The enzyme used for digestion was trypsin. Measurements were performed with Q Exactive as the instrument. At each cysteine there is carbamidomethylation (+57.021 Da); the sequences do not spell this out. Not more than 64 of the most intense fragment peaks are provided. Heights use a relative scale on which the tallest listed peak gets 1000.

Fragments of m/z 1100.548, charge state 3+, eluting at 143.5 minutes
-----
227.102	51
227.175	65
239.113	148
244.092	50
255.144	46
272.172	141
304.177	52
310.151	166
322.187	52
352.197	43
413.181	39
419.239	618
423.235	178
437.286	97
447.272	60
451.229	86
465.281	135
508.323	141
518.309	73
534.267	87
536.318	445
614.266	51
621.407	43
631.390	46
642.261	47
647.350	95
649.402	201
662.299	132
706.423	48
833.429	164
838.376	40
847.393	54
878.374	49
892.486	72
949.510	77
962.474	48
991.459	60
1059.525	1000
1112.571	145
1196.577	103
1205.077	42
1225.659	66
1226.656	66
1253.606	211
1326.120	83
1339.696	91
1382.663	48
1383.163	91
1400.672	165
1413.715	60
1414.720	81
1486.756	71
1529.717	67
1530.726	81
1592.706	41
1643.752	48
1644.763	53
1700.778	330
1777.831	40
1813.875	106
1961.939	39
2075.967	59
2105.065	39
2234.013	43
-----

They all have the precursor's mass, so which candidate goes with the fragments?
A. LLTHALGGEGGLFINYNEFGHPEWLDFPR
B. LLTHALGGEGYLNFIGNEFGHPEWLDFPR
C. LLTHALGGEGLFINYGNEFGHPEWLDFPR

The answer is B. Tally of matched b and y ions: 21 for A, 27 for B and 22 for C.

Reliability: 99%
Peak identities: internal PE 227.102; b2 227.175; internal TH 239.113; internal NE 244.092; y2-NH3 255.144; y2 272.172; internal THA 310.151; internal HAL 322.187; internal LTH 352.197; internal PEW 413.181; y3 419.239; internal LTHA 423.235; a4 437.286; b4-H2O 447.272; b4 465.281; a5 508.323; b5-H2O 518.309; y4 534.267; b5 536.318; a6 621.407; b6-H2O 631.390; y5 647.350; b6 649.402; b7 706.423; y6 833.429; b9 892.486; b10 949.510; y7 962.474; y8 1059.525; b11 1112.571; y9 1196.577; b12 1225.659; b12 iso1 1226.656; y10 1253.606; y23++ 1326.120; b13 1339.696; y24++ 1382.663; y24++ iso1 1383.163; y11 1400.672; b14 1486.756; y12 1529.717; y12 iso1 1530.726; y13 1643.752; y13 iso1 1644.763; y14 1700.778; y15 1813.875